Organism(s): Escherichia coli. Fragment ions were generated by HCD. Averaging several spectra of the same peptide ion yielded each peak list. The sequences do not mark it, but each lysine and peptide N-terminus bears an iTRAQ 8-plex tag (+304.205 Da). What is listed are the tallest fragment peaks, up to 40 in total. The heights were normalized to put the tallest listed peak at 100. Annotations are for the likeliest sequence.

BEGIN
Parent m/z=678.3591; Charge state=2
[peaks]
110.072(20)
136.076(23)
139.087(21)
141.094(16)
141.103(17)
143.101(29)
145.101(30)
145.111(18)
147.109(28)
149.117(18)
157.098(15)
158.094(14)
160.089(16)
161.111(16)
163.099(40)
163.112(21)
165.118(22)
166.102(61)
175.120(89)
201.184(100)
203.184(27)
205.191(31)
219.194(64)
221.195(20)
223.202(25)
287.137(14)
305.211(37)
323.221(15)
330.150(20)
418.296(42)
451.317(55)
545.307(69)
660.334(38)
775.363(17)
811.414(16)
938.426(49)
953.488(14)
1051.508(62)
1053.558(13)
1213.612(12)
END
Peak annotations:
Imm-Y 136.076
y1-NH3 158.094
y1 175.120
y2-NH3 287.137
whole tag 305.211
b1 418.296
y5 545.307
y6 660.334
y7 775.363
b4 811.414
y8 938.426
b6 953.488
Best candidate: IYDDAAVER (99%)
Calculated mass: 1354.7035 Da | Share of listed intensity explained: 34% | Cleavages seen: 6 of 8 | Species: Escherichia coli